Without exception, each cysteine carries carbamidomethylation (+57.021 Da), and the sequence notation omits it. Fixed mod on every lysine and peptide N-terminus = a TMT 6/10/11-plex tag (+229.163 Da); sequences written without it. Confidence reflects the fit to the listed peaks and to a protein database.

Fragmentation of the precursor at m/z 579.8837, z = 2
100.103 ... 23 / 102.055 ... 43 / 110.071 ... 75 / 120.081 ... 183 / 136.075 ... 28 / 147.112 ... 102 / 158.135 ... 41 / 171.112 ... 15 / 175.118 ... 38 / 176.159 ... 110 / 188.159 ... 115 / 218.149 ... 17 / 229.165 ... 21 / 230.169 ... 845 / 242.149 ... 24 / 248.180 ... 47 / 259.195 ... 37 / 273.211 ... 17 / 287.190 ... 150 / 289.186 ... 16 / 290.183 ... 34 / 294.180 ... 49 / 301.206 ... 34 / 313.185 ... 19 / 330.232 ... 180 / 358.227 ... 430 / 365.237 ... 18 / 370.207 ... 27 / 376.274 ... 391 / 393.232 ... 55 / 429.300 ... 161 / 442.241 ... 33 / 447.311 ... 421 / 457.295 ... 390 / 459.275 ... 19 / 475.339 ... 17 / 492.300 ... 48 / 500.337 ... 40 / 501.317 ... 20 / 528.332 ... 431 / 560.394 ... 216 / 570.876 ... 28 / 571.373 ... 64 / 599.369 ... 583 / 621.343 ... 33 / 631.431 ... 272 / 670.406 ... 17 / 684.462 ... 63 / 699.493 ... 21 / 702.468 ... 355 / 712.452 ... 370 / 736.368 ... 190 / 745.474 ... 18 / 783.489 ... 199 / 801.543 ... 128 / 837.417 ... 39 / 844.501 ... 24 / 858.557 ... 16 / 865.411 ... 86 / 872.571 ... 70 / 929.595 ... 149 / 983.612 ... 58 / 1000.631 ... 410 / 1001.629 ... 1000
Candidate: GAVAAIAK
P(correct): 99%
PTMs: only the fixed ones | Chemical formula: C47[13C]8H97N11[15N]2O13 | Theoretical neutral mass: 1157.7538 Da | Mass error: -0.8 ppm | Explained intensity: 64% | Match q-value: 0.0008 | Measured neutral mass: 1157.753 Da | Order taken from the database: none
Peak assignments:
171.112 AV internal
230.169 tag ion
242.149 AVA internal
259.195 a1
287.190 b1
313.185 AVAA internal
330.232 a2
358.227 b2
376.274 y1
429.300 a3
447.311 y2
457.295 b3
500.337 a4
528.332 b4
560.394 y3
570.876 p-H2O 2+
571.373 p-NH3 2+
599.369 b5
631.431 y4
684.462 a6
702.468 y5
712.452 b6
783.489 b7
801.543 y6
872.571 y7

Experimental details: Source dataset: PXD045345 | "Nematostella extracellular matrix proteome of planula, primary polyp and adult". The sample under study is from Nematostella vectensis. Conditions of this sample: material: decellularized mesoglea (extracellular matrix). The enzyme used for digestion was trypsin. Data acquired on Q Exactive.